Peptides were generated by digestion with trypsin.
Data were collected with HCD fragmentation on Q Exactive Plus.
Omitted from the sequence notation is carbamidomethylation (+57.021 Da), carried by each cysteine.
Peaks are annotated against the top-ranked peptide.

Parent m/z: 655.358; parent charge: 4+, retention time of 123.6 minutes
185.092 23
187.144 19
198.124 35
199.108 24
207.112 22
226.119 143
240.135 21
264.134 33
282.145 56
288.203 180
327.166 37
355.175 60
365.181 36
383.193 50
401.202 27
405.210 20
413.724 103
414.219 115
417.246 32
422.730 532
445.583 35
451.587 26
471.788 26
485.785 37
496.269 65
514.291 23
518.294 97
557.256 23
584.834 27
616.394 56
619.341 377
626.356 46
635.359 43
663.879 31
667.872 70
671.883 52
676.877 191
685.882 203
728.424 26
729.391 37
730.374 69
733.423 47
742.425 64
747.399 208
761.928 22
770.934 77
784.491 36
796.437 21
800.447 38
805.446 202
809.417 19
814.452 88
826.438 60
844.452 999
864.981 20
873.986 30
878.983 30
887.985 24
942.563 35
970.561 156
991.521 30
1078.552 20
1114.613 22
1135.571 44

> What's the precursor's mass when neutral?
A neutral mass of 2617.403 Da follows from (m/z − 1.00728) × 4.

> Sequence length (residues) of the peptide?
23 amino acid residues.

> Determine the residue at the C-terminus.
Arginine (R).

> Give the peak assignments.
y2 = 288.203, y3 = 417.246, y4 = 518.294, y5 = 619.341, y6 = 747.399, y7 = 844.452, y7++ = 422.730, y8 = 991.521, y8++ = 496.269, y9 = 1078.552, y10 = 1135.571, b5 = 616.394, b7 = 784.491, b8 = 970.561, b8++ = 485.785, b10++ = 584.834, b11++ = 635.359, b12++ = 685.882, b13++ = 742.425, b14++ = 770.934, b14+++ = 514.291, b15++ = 814.452, b16++ = 887.985, y6-H2O = 729.391, y6-NH3 = 730.374, y7-H2O = 826.438, y7-H2O++ = 413.724, y7-NH3++ = 414.219, b11-H2O++ = 626.356, b12-H2O++ = 676.877, b13-H2O++ = 733.423, b14-H2O++ = 761.928, b15-H2O++ = 805.446, b16-H2O++ = 878.983, a8 = 942.563, internal PQ-CO = 198.124, internal PT = 199.108, internal PQ = 226.119, internal PQT = 327.166, internal PAW = 355.175, internal PTTT = 401.202, internal IGSF = 405.210, internal PQTTE = 557.256

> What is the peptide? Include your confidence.
ARFKLPAWPTTTIGSFPQTTEIR (99%)

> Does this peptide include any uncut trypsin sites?
Count: 2. Location: after R2 and K4.

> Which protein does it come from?
5-methyltetrahydropteroyltriglutamate--homocysteine methyltransferase (metE, Q8X8L5, Escherichia coli), residues 419 to 441.

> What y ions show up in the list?
y2, y3, y4, y5, y6, y7, y8, y9 and y10.

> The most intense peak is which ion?
m/z 844.452: y7, the last 7 residues (PQTTEIR), charge 1+.